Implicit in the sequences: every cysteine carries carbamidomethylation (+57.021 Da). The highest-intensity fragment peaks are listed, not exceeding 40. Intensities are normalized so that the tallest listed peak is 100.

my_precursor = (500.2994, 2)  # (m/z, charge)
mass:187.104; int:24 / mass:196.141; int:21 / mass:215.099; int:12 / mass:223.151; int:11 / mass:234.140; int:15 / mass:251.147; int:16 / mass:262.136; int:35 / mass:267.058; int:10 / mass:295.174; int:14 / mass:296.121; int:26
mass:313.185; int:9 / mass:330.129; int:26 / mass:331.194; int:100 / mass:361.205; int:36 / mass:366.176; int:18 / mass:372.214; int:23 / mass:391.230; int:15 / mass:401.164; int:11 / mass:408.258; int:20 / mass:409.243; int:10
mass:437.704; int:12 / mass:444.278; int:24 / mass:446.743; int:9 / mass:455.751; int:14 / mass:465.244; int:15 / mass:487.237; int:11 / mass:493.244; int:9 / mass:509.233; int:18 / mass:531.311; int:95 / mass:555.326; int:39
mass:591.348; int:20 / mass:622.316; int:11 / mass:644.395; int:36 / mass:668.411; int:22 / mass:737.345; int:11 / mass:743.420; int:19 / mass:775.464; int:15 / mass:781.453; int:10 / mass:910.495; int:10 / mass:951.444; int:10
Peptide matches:
#1 [-17.0265]-QIALFLPSK | 0.99
Elemental formula: C49H78N10O12
Calculated monoisotopic mass: 998.5801 Da
Backbone bonds with an ion: 5 of 8
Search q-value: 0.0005
Taxon: Pseudomonas phage
Residues the ladder does not order: Q1-I2, A3-L4, S8-K9
Identified fragments:
mass:187.104; int:24; ion:unassigned / mass:196.141; int:21; ion:unassigned / mass:215.099; int:12; ion:unassigned / mass:223.151; int:11; ion:unassigned / mass:234.140; int:15; ion:y2 / mass:251.147; int:16; ion:unassigned / mass:262.136; int:35; ion:unassigned / mass:267.058; int:10; ion:unassigned / mass:295.174; int:14; ion:unassigned / mass:296.121; int:26; ion:unassigned
mass:313.185; int:9; ion:y3-H2O / mass:330.129; int:26; ion:unassigned / mass:331.194; int:100; ion:y3 / mass:361.205; int:36; ion:unassigned / mass:366.176; int:18; ion:unassigned / mass:372.214; int:23; ion:unassigned / mass:391.230; int:15; ion:b4-H2O / mass:401.164; int:11; ion:unassigned / mass:408.258; int:20; ion:unassigned / mass:409.243; int:10; ion:b4
mass:437.704; int:12; ion:unassigned / mass:444.278; int:24; ion:y4 / mass:446.743; int:9; ion:unassigned / mass:455.751; int:14; ion:unassigned / mass:465.244; int:15; ion:unassigned / mass:487.237; int:11; ion:unassigned / mass:493.244; int:9; ion:unassigned / mass:509.233; int:18; ion:unassigned / mass:531.311; int:95; ion:unassigned / mass:555.326; int:39; ion:unassigned
mass:591.348; int:20; ion:y5 / mass:622.316; int:11; ion:unassigned / mass:644.395; int:36; ion:unassigned / mass:668.411; int:22; ion:unassigned / mass:737.345; int:11; ion:unassigned / mass:743.420; int:19; ion:unassigned / mass:775.464; int:15; ion:y7 / mass:781.453; int:10; ion:unassigned / mass:910.495; int:10; ion:unassigned / mass:951.444; int:10; ion:unassigned

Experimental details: The sample was prepared from Pseudomonas phage LUZ19. Proteins were cut into peptides with trypsin. Instrument for these spectra: impact II.